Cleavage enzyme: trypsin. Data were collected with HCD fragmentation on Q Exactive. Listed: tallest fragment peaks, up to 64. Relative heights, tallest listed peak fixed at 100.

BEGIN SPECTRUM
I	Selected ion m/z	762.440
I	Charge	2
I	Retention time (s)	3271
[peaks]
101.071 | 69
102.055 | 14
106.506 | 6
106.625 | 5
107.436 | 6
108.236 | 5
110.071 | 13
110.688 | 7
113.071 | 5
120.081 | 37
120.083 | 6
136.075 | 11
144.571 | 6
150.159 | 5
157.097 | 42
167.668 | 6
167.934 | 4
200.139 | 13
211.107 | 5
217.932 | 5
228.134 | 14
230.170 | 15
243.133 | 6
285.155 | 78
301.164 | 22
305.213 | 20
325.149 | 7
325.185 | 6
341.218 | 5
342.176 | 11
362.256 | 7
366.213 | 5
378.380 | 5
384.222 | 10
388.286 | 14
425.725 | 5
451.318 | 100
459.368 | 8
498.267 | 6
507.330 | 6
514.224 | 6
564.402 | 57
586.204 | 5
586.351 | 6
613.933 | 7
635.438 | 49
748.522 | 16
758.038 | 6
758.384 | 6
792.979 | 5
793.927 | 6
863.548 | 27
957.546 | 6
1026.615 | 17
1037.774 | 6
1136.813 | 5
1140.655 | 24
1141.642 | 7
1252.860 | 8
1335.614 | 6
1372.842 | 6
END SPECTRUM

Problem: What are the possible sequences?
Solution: {"GVQVNYDLALK[+304.2071]": "very strong, 99%"}

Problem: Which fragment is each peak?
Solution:
mz,ion
101.071,immonium Q
136.075,immonium Y
157.097,b2
200.139,VQ-CO internal
228.134,VQ internal
285.155,b3
305.213,intact tag
342.176,QVN internal
366.213,b4-H2O
384.222,b4
451.318,y1
498.267,b5
564.402,y2
635.438,y3
748.522,y4
863.548,y5
1026.615,y6
1140.655,y7

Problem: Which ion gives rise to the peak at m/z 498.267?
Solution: The peak at m/z 498.267 belongs to b5, i.e. the first 5 residues (GVQVN), charge 1+.

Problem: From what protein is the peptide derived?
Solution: Protein sel-1 homolog 1 (SEL1L, Q9UBV2), residues 462 to 472.

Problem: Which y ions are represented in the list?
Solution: y1, y2, y3, y4, y5, y6 and y7.